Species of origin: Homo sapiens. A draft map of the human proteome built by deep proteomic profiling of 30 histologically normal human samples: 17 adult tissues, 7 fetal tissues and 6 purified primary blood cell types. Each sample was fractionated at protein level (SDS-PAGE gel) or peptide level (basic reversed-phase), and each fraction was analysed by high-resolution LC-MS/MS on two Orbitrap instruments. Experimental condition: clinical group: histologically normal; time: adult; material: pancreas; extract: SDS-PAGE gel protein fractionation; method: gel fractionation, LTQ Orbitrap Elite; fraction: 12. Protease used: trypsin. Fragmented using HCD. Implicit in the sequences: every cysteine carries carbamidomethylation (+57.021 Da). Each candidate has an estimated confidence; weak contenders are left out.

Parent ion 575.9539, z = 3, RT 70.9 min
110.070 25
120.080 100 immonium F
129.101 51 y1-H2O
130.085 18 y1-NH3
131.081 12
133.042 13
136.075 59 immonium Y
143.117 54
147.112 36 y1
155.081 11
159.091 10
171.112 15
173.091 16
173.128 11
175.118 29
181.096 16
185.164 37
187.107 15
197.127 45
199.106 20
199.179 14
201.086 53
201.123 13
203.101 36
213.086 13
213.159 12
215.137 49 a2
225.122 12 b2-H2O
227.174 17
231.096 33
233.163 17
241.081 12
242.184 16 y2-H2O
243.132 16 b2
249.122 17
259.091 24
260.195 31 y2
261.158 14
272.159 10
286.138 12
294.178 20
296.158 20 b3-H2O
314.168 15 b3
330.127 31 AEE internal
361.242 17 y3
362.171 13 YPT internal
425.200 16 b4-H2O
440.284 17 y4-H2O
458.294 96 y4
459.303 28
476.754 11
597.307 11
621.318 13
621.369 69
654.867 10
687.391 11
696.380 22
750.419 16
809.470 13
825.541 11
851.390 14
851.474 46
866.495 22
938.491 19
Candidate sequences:
1. ELAEEFGVTEYPTLK 0.90
PTMs: none | Molecular formula: C79H120N16O27 | Calculated mass: 1724.8509 Da | Precursor error: -6.4 ppm | Bonds covered: 6 of 14 | Protein: Protein disulfide-isomerase A2 (PDIA2, Q13087) | Residues: 107-121 | Stretches of unproven order: E1-L2, E4-Y11